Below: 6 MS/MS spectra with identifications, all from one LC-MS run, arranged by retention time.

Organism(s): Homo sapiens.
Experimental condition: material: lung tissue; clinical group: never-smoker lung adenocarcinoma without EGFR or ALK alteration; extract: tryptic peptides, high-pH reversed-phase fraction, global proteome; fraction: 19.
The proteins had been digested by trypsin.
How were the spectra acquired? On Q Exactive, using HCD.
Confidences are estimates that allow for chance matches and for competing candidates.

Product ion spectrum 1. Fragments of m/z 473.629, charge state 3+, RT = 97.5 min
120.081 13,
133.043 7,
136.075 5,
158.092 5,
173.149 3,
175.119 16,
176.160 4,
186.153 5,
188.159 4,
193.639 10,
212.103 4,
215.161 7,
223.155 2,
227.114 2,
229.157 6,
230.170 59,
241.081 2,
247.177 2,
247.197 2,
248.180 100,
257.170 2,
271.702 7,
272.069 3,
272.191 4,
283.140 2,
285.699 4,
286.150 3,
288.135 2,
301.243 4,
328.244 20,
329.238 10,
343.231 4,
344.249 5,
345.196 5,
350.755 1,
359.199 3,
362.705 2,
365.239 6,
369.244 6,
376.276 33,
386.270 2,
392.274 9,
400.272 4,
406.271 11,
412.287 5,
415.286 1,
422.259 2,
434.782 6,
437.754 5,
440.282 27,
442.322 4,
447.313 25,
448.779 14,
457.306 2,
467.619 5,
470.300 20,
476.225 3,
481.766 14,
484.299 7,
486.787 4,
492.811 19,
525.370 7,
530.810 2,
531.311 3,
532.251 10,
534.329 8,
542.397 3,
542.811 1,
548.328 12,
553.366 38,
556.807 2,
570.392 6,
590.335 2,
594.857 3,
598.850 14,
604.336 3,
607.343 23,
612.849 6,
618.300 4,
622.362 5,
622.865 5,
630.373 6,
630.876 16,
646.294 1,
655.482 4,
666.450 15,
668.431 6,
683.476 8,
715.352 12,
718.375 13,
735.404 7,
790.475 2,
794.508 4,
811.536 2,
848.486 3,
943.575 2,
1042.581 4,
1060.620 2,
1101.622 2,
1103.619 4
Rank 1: (+229.16)-RALIQC(+57.02)AK(+229.16) with an M+1 precursor (99%)
Fragment assignments: 230.170 -> tag ion | 553.366 -> b3-NH3 | 376.276 -> y1 | 440.282 -> b2-NH3 | 447.313 -> y2 | 607.343 -> y3 | 666.450 -> b4-NH3 | 718.375 -> y4-NH3 | 406.271 -> b5++ | 193.639 -> b1++ | 683.476 -> b4 | 133.043 -> immonium C(cam) | 735.404 -> y4 | 570.392 -> b3 | 229.157 -> b2++ | 467.619 -> prec-NH3+++ | 285.699 -> b3++ | 794.508 -> b5-NH3 | 655.482 -> a4 | 542.397 -> a3 | 848.486 -> y5 | 811.536 -> b5 | 386.270 -> b1 | 457.306 -> b2

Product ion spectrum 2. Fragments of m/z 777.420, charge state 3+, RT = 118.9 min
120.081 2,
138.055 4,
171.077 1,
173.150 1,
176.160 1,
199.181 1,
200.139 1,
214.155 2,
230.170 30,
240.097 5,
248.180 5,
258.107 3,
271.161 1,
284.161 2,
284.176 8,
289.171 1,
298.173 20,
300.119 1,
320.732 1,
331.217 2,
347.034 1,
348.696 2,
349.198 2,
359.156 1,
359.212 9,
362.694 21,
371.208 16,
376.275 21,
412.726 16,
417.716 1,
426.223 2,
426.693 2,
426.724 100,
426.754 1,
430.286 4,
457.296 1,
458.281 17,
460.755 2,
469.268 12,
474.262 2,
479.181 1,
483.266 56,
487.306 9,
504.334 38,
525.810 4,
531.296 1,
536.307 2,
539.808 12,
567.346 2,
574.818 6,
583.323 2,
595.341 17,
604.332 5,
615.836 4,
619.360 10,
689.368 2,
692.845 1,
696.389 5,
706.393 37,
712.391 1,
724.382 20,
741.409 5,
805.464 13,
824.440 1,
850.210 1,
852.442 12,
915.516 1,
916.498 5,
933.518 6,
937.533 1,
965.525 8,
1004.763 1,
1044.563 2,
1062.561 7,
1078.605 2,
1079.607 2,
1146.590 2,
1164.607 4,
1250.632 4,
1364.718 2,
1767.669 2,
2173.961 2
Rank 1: (+229.16)-EVHEQLLSTEQVSDQK(+229.16) with an M+2 precursor (99%)
Fragment assignments: 426.724 -> b5++ | 483.266 -> b6++ | 504.334 -> y2 | 706.393 -> y4 | 230.170 -> tag ion | 362.694 -> b4++ | 376.275 -> y1 | 724.382 -> b4 | 298.173 -> b3++ | 595.341 -> b3 | 458.281 -> b2 | 805.464 -> y5 | 539.808 -> b7++ | 852.442 -> b5 | 619.360 -> y3 | 359.212 -> b1 | 487.306 -> y2-NH3 | 965.525 -> b6 | 1062.561 -> y7 | 933.518 -> y6 | 240.097 -> int. EQ-H2O | 916.498 -> y6-NH3 | 696.389 -> a4 | 1250.632 -> y9 | 430.286 -> a2 | 258.107 -> int. EQ | 567.346 -> a3 | 331.217 -> a1 | 1079.607 -> b7 isotope | 1078.605 -> b7 | 583.323 -> b8++ | 689.368 -> y4-NH3 | 1146.590 -> y8-NH3 | 474.262 -> b6-H2O++ | 531.296 -> b7-NH3++ | 915.516 -> y6-H2O | 359.156 -> int. TEQ | 824.440 -> a5 | 937.533 -> a6 | 417.716 -> b5-H2O++ | 289.171 -> b3-H2O++

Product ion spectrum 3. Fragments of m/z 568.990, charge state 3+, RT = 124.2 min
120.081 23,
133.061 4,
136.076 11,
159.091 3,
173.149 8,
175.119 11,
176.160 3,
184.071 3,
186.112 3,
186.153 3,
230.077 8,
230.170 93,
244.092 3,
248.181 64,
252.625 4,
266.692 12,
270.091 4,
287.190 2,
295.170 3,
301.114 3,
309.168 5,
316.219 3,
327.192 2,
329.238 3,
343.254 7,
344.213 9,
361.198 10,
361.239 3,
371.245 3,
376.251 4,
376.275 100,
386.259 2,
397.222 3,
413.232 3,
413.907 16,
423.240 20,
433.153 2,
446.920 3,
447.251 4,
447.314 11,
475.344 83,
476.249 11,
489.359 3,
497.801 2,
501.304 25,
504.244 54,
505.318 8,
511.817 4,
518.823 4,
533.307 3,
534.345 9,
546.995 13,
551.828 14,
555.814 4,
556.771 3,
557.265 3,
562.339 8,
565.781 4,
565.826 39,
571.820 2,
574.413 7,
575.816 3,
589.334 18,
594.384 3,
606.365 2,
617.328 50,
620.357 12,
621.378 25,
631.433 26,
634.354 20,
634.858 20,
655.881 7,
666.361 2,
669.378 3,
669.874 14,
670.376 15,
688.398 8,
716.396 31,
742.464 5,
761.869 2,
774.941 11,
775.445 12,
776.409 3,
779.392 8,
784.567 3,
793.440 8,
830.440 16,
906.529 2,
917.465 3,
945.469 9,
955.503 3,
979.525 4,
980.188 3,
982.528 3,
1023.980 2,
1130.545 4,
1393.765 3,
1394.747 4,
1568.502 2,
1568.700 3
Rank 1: (+229.16)-NC(+57.02)LVNDQGVVK(+229.16) with an M+1 precursor (99%)
Fragment assignments: 376.275 -> y1 | 230.170 -> tag ion | 475.344 -> y2 | 504.244 -> b2 | 617.328 -> b3 | 716.396 -> b4 | 631.433 -> y4 | 589.334 -> a3 | 830.440 -> b5 | 476.249 -> a2 | 945.469 -> b6 | 344.213 -> b1 | 688.398 -> a4 | 574.413 -> y3 | 742.464 -> y5-NH3 | 1130.545 -> b8 | 316.219 -> y4++ | 301.114 -> int. DQG | 917.465 -> a6

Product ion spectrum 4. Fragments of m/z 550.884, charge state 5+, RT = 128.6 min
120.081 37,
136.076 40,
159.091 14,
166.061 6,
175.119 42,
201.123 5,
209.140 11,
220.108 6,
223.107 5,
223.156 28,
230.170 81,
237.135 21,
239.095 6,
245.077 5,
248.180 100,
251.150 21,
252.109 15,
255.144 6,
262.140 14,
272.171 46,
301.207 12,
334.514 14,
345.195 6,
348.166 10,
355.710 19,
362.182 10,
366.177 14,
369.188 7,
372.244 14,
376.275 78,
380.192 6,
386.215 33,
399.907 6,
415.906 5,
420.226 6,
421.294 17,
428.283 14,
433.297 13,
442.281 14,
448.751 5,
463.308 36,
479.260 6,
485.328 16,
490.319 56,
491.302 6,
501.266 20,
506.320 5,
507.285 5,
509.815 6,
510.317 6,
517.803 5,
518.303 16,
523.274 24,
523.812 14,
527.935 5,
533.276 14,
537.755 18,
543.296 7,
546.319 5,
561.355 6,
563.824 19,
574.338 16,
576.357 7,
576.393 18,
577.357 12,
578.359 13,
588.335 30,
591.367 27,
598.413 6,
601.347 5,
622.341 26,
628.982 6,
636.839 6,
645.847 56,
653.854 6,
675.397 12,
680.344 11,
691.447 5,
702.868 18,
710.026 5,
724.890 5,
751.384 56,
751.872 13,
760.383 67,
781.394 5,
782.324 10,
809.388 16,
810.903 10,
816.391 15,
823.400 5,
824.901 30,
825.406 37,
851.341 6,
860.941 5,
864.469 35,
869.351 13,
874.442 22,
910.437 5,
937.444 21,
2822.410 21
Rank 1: (+229.16)-AALIREYEDNDEVHIEVHNPR with an M+2 precursor (99%)
Fragment assignments: 230.170 -> tag ion | 760.383 -> b11++ | 645.847 -> b9++ | 751.384 -> y6 | 272.171 -> y2 | 175.119 -> y1 | 136.076 -> immonium Y | 825.406 -> b12++ isotope | 864.469 -> y7 | 386.215 -> y3 | 824.901 -> b12++ | 588.335 -> b8++ | 622.341 -> y5 | 523.274 -> y4 | 874.442 -> b13++ | 501.266 -> y8++ | 702.868 -> b10++ | 485.328 -> b3 | 816.391 -> b12-NH3++ | 372.244 -> b2 | 442.281 -> b6++ | 262.140 -> y4++ | 334.514 -> y8+++ | 366.177 -> int. EVH | 523.812 -> b7++ | 751.872 -> b11-NH3++ | 301.207 -> b1 | 362.182 -> int. HIE-H2O | 348.166 -> int. EVH-H2O | 369.188 -> y3-NH3 | 255.144 -> y2-NH3 | 479.260 -> int. EVHI | 380.192 -> int. HIE | 628.982 -> b14+++ | 636.839 -> b9-H2O++ | 598.413 -> b4

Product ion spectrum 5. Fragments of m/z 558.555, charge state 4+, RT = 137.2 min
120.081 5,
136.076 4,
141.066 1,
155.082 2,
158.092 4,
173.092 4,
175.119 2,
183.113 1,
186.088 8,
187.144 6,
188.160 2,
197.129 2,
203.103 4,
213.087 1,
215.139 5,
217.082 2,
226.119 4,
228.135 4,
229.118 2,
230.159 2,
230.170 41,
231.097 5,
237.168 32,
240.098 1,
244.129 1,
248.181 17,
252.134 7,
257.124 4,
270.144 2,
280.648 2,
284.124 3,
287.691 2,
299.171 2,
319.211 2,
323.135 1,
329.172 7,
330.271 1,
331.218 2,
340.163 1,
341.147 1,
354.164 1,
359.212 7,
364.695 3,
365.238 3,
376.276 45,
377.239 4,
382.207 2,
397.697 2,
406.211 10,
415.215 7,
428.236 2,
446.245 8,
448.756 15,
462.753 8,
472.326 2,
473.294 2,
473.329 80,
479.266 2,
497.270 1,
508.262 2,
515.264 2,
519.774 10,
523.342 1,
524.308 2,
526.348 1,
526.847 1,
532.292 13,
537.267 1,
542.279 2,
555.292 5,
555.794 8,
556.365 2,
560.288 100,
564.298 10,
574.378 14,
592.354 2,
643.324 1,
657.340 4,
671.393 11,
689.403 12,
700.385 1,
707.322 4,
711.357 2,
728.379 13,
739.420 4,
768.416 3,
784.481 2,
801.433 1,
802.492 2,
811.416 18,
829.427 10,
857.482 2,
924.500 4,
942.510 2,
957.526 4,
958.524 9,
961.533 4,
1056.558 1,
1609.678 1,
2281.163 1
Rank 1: (+229.16)-ESNPATINAATELDTPK(+229.16) with an M+1 precursor (99%)
Fragment assignments: 560.288 -> b3 | 473.329 -> y2 | 376.276 -> y1 | 230.170 -> tag ion | 237.168 -> y2++ | 811.416 -> b6-H2O | 574.378 -> y3 | 728.379 -> b5 | 532.292 -> a3 | 689.403 -> y4 | 671.393 -> y4-H2O | 829.427 -> b6 | 446.245 -> b2 | 186.088 -> int. NA | 252.134 -> int. PAT-H2O | 359.212 -> b1 | 187.144 -> int. TI-CO | 231.097 -> int. TE | 215.139 -> int. TI | 228.135 -> int. IN | 657.340 -> b4 | 158.092 -> int. NA-CO | 924.500 -> b7-H2O | 257.124 -> int. NAA | 203.103 -> int. TE-CO | 226.119 -> int. AAT-H2O | 173.092 -> int. AT | 229.118 -> int. LD | 197.129 -> int. TI-H2O | 299.171 -> int. INA | 217.082 -> int. DT | 287.691 -> y3++ | 802.492 -> y5 | 711.357 -> b5-NH3 | 784.481 -> y5-H2O | 331.218 -> a1 | 155.082 -> int. AT-H2O | 428.236 -> b2-H2O | 942.510 -> b7 | 556.365 -> y3-H2O | 542.279 -> b3-H2O | 270.144 -> int. PAT | 213.087 -> int. TE-H2O | 244.129 -> int. AAT | 700.385 -> a5 | 497.270 -> int. PATIN | 1056.558 -> b8 | 801.433 -> a6

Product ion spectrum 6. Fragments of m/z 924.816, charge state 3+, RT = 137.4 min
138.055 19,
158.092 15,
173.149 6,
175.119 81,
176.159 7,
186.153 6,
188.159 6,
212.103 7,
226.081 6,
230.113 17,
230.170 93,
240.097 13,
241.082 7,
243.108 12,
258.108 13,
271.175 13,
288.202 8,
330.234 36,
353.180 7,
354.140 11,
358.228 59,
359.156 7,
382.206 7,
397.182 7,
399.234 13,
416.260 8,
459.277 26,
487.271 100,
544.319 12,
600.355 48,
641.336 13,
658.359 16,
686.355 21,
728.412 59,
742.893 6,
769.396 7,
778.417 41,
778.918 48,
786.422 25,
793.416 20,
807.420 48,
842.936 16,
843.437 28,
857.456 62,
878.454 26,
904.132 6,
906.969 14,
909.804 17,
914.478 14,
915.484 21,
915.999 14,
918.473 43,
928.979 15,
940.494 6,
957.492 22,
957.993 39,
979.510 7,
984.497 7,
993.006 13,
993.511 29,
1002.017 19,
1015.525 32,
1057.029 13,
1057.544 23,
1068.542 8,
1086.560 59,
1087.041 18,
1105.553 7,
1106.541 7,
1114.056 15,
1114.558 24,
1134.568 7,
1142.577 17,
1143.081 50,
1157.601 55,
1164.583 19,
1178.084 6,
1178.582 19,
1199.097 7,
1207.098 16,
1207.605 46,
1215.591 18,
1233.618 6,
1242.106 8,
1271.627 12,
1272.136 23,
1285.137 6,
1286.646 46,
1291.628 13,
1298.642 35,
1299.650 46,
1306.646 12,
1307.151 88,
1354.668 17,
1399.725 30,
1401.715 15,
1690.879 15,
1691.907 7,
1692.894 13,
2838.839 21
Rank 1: (+229.16)-QELQETQERLEAATQQNQQLR with an M+2 precursor (99%)
Fragment assignments: 487.271 -> b2 | 230.170 -> tag ion | 175.119 -> y1 | 857.456 -> b5 | 728.412 -> b4 | 358.228 -> b1 | 1086.560 -> b7 | 1157.601 -> y10 | 1143.081 -> y19++ isotope | 778.918 -> y13++ isotope | 807.420 -> b11++ | 600.355 -> b3 | 1286.646 -> y11 | 1207.605 -> y20++ isotope | 918.473 -> prec-NH3+++ | 778.417 -> y13++ | 957.993 -> y16++ isotope | 330.234 -> a1 | 1015.525 -> y8 | 1399.725 -> y12 | 993.511 -> b15++ isotope | 843.437 -> b12++ isotope | 459.277 -> a2 | 878.454 -> b13++ | 786.422 -> y6 | 1114.558 -> b17++ isotope | 957.492 -> y16++ | 686.355 -> b9++ | 915.484 -> y7 isotope | 1178.582 -> b18++ isotope | 1215.591 -> b8 | 230.113 -> int. TQ | 1142.577 -> y19++ | 1354.668 -> b9-NH3 | 842.936 -> b12++ | 1207.098 -> y20++ | 658.359 -> y5 | 158.092 -> y1-NH3 | 1114.056 -> b17++ | 928.979 -> b14++ | 914.478 -> y7 | 906.969 -> y15++ | 399.234 -> y3-NH3 | 258.108 -> int. QE | 993.006 -> b15++ | 271.175 -> y2-NH3 | 240.097 -> int. QE-H2O | 1057.029 -> b16++ | 641.336 -> y5-NH3 | 243.108 -> int. QN | 544.319 -> y4 | 1242.106 -> b19++ | 416.260 -> y3 | 288.202 -> y2 | 1068.542 -> b7-H2O | 984.497 -> b15-NH3++ | 359.156 -> int. QET | 1105.553 -> b17-NH3++ | 769.396 -> y6-NH3 | 212.103 -> int. TQ-H2O | 1233.618 -> b19-NH3++ | 940.494 -> b6-H2O | 1178.084 -> b18++ | 742.893 -> b10++